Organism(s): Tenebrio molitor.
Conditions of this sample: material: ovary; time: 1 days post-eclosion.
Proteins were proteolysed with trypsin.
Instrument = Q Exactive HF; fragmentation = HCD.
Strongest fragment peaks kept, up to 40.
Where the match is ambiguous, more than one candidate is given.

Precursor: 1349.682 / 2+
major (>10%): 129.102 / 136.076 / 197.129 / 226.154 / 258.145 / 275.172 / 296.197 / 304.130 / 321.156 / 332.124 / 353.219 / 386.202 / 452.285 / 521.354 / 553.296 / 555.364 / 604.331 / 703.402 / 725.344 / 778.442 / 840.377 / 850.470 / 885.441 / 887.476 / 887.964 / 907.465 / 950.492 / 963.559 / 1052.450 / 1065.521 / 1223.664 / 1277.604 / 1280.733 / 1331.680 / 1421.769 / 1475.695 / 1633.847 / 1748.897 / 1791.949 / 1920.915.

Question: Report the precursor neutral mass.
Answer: 2697.349 Da; that is (m/z − 1.00728) times 2.

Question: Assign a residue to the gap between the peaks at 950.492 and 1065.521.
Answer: The gap comes to 115.029. The residue that fits is aspartate (D), residue mass 115.027.

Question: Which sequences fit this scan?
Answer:
1. PKPVVQEGDDPDPTPYLFVSLEQK (0.99)

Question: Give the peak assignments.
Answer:
m/z 275.17: y2
m/z 604.33: y5
m/z 703.40: y6
m/z 850.47: y7
m/z 963.56: y8
m/z 1223.66: y10
m/z 1421.77: y12
m/z 1633.85: y14
m/z 1748.90: y15
m/z 1920.92: y17
m/z 226.15: b2
m/z 521.35: b5
m/z 778.44: b7
m/z 950.49: b9
m/z 1065.52: b10
m/z 1277.60: b12
m/z 1475.70: b14
m/z 129.10: y1-H2O
m/z 258.15: y2-NH3
m/z 386.20: y3-H2O
m/z 197.13: int. PV
m/z 296.20: int. PVV
m/z 553.30: int. PVVQE
m/z 136.08: immonium Y

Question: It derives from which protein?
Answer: Myosin heavy chain, muscle (GEV33_005107, A0A8J6HQ90), residues 2 to 25.